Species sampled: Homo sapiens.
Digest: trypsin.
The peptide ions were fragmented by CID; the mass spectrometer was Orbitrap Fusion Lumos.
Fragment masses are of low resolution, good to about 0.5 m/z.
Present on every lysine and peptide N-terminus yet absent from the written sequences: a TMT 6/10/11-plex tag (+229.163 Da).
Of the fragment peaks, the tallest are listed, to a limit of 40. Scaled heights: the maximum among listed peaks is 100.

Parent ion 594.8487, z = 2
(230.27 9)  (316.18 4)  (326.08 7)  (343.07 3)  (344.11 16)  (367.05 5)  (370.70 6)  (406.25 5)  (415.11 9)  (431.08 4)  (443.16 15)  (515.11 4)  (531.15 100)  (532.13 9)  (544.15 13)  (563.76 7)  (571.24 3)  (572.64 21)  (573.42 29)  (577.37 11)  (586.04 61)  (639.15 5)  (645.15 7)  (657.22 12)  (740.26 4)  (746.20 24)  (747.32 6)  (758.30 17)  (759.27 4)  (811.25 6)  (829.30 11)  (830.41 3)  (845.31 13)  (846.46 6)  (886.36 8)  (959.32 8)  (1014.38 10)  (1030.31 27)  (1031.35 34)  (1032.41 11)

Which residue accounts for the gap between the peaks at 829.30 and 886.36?
The gap equals 57.06 and corresponds to glycine (G), which has a residue mass of 57.02.

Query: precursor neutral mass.
(m/z − 1.00728) × 2 = 1187.683 Da.

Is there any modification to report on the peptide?
No, nothing to report.

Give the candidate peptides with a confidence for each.
#1 NVTITAGQR: confident, 99%

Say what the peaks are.
y4+	431.08
y5+	532.13
y6+	645.15
y7+	746.20
y8+	845.31
b1+	344.11
b2+	443.16
b3+	544.15
b4+	657.22
b5+	758.30
b6+	829.30
b7+	886.36
b8+	1014.38
y3-NH3+	343.07
y5-NH3+	515.11
b4-H2O+	639.15
b5-H2O+	740.26
b6-H2O+	811.25
a1+	316.18
a2+	415.11
precursor-H2O++	586.04
y7+ 13C	747.32
b5+ 13C	759.27
b6+ 13C	830.41
y8+ 13C	846.46